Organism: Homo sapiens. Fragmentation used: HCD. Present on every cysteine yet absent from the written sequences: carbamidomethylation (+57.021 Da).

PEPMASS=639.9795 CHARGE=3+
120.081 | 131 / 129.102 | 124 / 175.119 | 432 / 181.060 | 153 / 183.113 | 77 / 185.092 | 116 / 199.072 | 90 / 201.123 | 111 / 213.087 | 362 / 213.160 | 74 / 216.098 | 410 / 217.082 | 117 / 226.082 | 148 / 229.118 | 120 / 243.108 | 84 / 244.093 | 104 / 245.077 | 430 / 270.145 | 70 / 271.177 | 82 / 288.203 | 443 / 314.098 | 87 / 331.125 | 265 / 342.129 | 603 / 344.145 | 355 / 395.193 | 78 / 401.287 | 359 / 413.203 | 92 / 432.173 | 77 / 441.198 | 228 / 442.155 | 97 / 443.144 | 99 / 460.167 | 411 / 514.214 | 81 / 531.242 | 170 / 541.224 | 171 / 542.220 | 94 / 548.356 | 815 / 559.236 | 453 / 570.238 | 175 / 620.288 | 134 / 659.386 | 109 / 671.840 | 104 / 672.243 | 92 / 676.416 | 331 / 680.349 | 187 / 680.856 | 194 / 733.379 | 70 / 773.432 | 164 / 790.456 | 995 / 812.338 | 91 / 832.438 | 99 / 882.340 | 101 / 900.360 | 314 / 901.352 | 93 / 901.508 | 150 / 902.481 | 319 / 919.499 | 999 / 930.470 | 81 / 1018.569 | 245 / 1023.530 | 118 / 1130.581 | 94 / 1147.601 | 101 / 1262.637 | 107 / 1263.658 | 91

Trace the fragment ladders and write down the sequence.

The precursor m/z of 639.9795 at charge 3+ translates to a neutral mass of 1916.917 Da.

y ladder from the C-terminus, baseline water + proton = 19.018:
y1 175.119: +156.101 = R
y2 288.203: +113.084 = L/I
y3 401.287: +113.084 = L/I
y4 548.356: +147.069 = F
y5 676.416: +128.060 = Q
y6 790.456: +114.040 = N
y7 919.499: +129.043 = E
y8 1018.569: +99.070 = V
y9 1147.601: +129.032 = E
y10 1262.637: +115.036 = D
Last y ion to MH+: 655.29 = a gap (residues unknown)

The b ladder begins at 1.007 (a proton) and is read from the N-terminus:
b2 216.098: +215.091 = possibly N + T, or Q + S (order not shown)
b3 331.125: +115.027 = D
b4 460.167: +129.042 = E
b5 559.236: +99.069 = V
b ion 900.360: +341.124 = a gap (residues unknown)

Joining the ladders at b 559.236 and y 1262.637: 97.06 = P

So far the sequence reads [215.091]DEVPDEVENQFLLR, with masses in place of the unread parts. L stands for leucine or isoleucine, which have the same mass.

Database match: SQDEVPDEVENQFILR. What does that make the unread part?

SQ accounts for the 215.091 gap (calc. 215.091).
Total: 1916.912 Da calculated, 1916.917 Da from the precursor.

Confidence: 99%
Matched peaks: 120.081 = immonium F, 175.119 = y1, 185.092 = internal PD-CO, 199.072 = b2-NH3, 201.123 = internal EV-CO, 213.087 = internal PD, 216.098 = b2, 217.082 = internal DE-CO, 229.118 = internal EV, 243.108 = internal NQ, 244.093 = internal QD, 245.077 = internal DE, 271.177 = y2-NH3, 288.203 = y2, 314.098 = b3-NH3, 331.125 = b3, 342.129 = internal PDE, 344.145 = internal DEV, 401.287 = y3, 432.173 = a4, 441.198 = internal DEVP, 442.155 = b4-H2O, 443.144 = b4-NH3, 460.167 = b4, 531.242 = a5, 541.224 = b5-H2O, 548.356 = y4, 559.236 = b5, 570.238 = internal PDEVE, 659.386 = y5-NH3, 671.840 = y11-NH3(2+), 676.416 = y5, 680.349 = y11(2+), 680.856 = y11(2+) 13C, 773.432 = y6-NH3, 790.456 = y6, 882.340 = b8-H2O, 900.360 = b8, 902.481 = y7-NH3, 919.499 = y7, 1018.569 = y8, 1130.581 = y9-NH3, 1147.601 = y9, 1262.637 = y10